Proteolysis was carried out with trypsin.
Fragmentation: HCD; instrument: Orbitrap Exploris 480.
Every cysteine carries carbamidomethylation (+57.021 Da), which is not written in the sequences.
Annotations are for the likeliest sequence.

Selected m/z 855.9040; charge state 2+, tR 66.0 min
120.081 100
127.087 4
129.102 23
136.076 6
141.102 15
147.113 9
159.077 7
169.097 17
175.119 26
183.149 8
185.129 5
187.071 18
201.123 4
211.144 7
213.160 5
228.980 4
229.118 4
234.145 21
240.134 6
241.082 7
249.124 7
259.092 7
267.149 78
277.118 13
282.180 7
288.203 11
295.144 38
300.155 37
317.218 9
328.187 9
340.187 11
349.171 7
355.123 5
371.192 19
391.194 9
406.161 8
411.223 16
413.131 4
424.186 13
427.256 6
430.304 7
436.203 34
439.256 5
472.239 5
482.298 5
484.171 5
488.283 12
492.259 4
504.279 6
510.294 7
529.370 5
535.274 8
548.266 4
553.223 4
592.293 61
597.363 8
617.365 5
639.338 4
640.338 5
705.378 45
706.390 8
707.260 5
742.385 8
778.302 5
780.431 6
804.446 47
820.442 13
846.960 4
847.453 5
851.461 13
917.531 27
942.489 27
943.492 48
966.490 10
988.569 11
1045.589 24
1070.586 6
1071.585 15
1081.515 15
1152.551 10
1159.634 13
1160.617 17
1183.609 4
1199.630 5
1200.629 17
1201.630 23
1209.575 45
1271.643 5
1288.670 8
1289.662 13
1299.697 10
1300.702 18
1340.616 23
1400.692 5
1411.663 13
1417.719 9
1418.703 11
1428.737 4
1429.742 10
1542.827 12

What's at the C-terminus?
R, that is, arginine.

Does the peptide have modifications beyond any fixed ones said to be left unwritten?
No, nothing to report.

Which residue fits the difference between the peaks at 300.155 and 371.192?
Observed difference: 71.037. Matching residue: alanine (A). Residue mass: 71.037.

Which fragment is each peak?
Y immonium (136.076) | a2 (159.077) | y1 (175.119) | b2 (187.071) | b3 (300.155) | b4 (371.192) | y3 (391.194) | y4 (504.279) | y5 (617.365) | y6 (780.431) | y7 (851.461) | y8 (966.490) | y9 (1081.515) | y10 (1152.551) | y11 (1209.575) | y12 (1340.616) | y13 (1411.663)

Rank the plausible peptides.
DALAMGADDAYLITDR
Reliability: 99%
Likely co-fragmented peptide: FFEENGAIVIGVSDSK, 2+, precursor 856.43. Ions: y1 (147.113) | y2 (234.145) | b2 (295.144) | y3 (349.171) | b3 (424.186) | y4 (436.203) | y5 (535.274) | y6 (592.293) | y7 (705.378) | y8 (804.446) | y9 (917.531) | y10 (988.569) | y11 (1045.589) | y12 (1159.634) | y13 (1288.670) | y14 (1417.719)